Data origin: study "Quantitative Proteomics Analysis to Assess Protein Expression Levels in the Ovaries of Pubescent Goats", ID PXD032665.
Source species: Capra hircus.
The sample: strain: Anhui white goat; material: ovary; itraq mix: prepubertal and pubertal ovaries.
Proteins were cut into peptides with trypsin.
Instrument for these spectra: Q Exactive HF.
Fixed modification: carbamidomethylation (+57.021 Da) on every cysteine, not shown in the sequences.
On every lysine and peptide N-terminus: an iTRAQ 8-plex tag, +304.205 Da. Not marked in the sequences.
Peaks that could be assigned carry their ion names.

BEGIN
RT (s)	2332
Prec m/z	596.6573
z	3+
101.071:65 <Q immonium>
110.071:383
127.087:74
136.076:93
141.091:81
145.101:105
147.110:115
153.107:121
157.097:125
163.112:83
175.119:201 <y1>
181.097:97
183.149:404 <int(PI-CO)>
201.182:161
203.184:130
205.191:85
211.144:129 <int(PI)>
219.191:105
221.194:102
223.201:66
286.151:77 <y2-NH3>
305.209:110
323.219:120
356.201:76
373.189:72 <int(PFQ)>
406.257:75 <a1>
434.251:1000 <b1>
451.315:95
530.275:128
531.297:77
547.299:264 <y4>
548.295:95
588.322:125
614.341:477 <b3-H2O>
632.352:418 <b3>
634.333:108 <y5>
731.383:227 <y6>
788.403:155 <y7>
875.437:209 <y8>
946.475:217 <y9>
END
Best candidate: EPTPIASGPSPFQR 99%
Mods: only the fixed ones
Elemental formula: C73[13C]7H126N21[15N]O24
Error: -1.1 ppm
Explained intensity: 60%
Bond coverage: 9 of 13
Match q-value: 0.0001
Residues whose order the peaks leave open: P2-T3, P4-I5, P11-Q13